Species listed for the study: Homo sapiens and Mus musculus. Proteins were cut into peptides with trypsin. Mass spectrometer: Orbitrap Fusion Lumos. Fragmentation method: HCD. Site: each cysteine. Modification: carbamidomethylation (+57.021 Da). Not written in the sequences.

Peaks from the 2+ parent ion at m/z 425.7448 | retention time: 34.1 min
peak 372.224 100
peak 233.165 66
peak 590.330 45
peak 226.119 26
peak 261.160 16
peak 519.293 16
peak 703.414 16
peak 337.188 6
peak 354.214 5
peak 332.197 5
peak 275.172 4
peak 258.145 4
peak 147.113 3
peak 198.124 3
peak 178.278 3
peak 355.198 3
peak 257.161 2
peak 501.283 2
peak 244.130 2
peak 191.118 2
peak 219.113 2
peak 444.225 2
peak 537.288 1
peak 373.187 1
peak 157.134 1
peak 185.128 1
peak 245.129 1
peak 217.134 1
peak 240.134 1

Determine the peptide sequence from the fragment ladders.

The neutral mass of the precursor (m/z 425.7448, 2+) is 849.475 Da.

y series, reading in from the C-terminus, initial value water plus a proton (19.018):
y1 147.113: +128.095 = K
y2 275.172: +128.059 = Q
y3 372.224: +97.052 = P
y4 519.293: +147.069 = F
y5 590.330: +71.037 = A
y6 703.414: +113.084 = L/I
The last y ion falls 147.07 short of MH+, which corresponds to F

From a start of one proton (1.007), the b ions read from the N-terminal end:
b2 261.160: +260.153 = a gap (could be F + L/I, in either order)
b3 332.197: +71.037 = A

The matched peptide reads FLAFPQK and has a calculated mass of 849.475 Da. These steps cannot tell L from I.

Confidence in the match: very strong, 99%
Identified fragments: 147.113 y1 | 157.134 int LA-CO | 185.128 int LA | 191.118 int AF-CO | 198.124 int PQ-CO | 217.134 int FP-CO | 219.113 int AF | 226.119 int PQ | 233.165 a2 | 245.129 int FP | 257.161 y2-H2O | 258.145 y2-NH3 | 261.160 b2 | 275.172 y2 | 332.197 b3 | 354.214 y3-H2O | 355.198 y3-NH3 | 372.224 y3 | 373.187 int FPQ | 444.225 int AFPQ | 501.283 y4-H2O | 519.293 y4 | 590.330 y5 | 703.414 y6